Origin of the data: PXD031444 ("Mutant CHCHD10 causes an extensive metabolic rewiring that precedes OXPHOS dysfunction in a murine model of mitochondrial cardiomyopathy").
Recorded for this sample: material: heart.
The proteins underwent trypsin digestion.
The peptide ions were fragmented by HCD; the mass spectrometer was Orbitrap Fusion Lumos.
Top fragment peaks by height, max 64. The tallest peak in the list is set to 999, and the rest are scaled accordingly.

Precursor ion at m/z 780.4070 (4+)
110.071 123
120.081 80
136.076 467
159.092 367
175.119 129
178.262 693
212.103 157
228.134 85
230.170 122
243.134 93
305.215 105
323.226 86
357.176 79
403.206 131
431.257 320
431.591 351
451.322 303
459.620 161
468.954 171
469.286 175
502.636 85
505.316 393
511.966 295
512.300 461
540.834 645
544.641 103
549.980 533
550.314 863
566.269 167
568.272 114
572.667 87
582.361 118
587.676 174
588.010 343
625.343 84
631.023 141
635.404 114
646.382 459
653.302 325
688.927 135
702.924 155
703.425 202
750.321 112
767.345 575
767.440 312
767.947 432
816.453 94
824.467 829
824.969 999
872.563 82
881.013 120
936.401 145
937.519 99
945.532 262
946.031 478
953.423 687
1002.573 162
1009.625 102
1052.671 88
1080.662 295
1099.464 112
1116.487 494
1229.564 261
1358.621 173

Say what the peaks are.
175.119 = y1, 403.206 = y3, 566.269 = y4, 653.302 = y5, 767.345 = y6, 953.423 = y7, 1116.487 = y8, 1229.564 = y9, 1358.621 = y10, 872.563 = b5, 1009.625 = b6, 505.316 = b6^2, 1080.662 = b7, 540.834 = b7^2, 646.382 = b9^2, 431.257 = b9^3, 702.924 = b10^2, 468.954 = b10^3, 767.440 = b11^2, 511.966 = b11^3, 824.467 = b12^2, 549.980 = b12^3, 881.013 = b13^2, 587.676 = b13^3, 945.532 = b14^2, 750.321 = y6-NH3, 936.401 = y7-NH3, 1099.464 = y8-NH3, 1052.671 = a7, 212.103 = int PN, 228.134 = int NL, 243.134 = int LE, 357.176 = int NLE, 568.272 = int PNLEN, 110.071 = immonium H, 136.076 = immonium Y, 159.092 = immonium W, 305.215 = whole tag, 431.591 = b9^3 isotope, 469.286 = b10^3 isotope, 512.300 = b11^3 isotope, 550.314 = b12^3 isotope, 588.010 = b13^3 isotope, 703.425 = b10^2 isotope, 767.947 = b11^2 isotope, 824.969 = b12^2 isotope, 946.031 = b14^2 isotope

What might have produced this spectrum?
(+304.21)-RGIIQHAPNLENIELYWNSYNNR
Estimated probability: 0.99
Other contenders: n/a

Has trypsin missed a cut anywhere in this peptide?
1 missed, following R1.

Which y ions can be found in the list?
y1, y3, y4, y5, y6, y7, y8, y9 and y10.

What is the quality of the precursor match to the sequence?
That is an error of -2.6 ppm, since the calculated m/z is 780.4090.

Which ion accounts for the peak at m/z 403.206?
The peak at m/z 403.206 is assigned to y3, which represents the last 3 residues (NNR), charge 1+.